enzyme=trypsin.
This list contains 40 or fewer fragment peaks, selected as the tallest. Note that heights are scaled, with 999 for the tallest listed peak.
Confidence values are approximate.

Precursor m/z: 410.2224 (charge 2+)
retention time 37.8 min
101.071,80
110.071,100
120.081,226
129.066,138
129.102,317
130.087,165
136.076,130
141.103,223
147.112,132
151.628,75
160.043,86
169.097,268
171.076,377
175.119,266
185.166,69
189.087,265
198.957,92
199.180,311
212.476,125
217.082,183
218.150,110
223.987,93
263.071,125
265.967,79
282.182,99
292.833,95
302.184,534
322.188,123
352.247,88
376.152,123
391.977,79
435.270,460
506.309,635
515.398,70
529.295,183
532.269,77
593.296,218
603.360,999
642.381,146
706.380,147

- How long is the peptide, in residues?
  7 residues in total.

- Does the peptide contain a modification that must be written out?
  No, nothing to report.

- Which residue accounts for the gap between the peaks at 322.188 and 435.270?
  The spacing of 113.082 matches leucine or isoleucine (L/I), whose residue mass is 113.084.

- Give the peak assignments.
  {"175.12": "y1 +R", "322.19": "y2 +F", "435.27": "y3 +I", "506.31": "y4 +A", "603.36": "y5 +P", "302.18": "y5^2+", "217.08": "b2 +TD", "189.09": "a2", "141.10": "internal PA-CO", "169.10": "internal PA", "282.18": "internal PAI", "120.08": "immonium F"}

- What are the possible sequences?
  {"TDPAIFR": "98%"}

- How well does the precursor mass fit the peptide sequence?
  Using the theoretical m/z of 410.2216, one obtains an error of +1.9 ppm.

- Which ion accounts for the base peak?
  The signal at m/z 603.360 is annotated y5: the last 5 residues (PAIFR), charge 1+.